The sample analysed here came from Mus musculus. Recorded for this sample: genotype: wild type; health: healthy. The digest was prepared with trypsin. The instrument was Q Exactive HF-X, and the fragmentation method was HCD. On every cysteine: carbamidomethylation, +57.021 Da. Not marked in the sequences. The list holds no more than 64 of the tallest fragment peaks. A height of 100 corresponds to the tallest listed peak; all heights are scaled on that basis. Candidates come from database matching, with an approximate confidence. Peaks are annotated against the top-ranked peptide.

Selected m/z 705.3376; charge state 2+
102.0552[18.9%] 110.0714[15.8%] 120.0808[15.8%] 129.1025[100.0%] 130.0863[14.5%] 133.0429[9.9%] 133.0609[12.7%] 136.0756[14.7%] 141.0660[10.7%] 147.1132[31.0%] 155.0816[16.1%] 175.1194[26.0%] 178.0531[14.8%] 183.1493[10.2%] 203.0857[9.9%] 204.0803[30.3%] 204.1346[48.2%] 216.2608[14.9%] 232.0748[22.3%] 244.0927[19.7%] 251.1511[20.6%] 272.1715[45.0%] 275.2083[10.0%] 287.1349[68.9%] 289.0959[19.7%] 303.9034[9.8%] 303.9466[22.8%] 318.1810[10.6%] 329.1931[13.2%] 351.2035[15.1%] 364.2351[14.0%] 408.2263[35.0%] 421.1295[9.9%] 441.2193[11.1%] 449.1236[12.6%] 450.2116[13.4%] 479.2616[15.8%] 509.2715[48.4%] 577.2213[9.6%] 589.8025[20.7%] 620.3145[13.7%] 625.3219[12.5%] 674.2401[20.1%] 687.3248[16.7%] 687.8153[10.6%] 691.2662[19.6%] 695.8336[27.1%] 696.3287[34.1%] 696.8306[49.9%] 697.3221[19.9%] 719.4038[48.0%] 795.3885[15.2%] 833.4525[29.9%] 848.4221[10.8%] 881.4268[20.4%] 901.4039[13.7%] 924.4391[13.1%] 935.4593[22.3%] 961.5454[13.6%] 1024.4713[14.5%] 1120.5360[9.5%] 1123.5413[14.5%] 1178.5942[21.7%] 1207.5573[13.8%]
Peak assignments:
147.1132,y1 +K
204.1346,y2 +G
351.2035,y3 +F
408.2263,y4 +G
509.2715,y5 +T
719.4038,y7 +PI
833.4525,y8 +N
961.5454,y9 +K
1178.5942,y11 +GC
589.8025,y11++
625.3219,y12++ +A
232.0748,b2 +CA
289.0959,b3 +G
449.1236,b4 +C
577.2213,b5 +K
691.2662,b6 +N
901.4039,b8 +PI
129.1025,y1-H2O
130.0863,y1-NH3
674.2401,b6-NH3
133.0429,a1
204.0803,a2
421.1295,a4
696.3287,p-H2O++
696.8306,p-NH3++
120.0808,imm F
Best match: CAGCKNPITGFGK, confident
Molecular formula: C59H96N18O18S2 | Monoisotopic mass: 1408.6591 Da | Intensity explained: 52% | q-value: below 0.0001 | Residues whose order the peaks leave open: P7-I8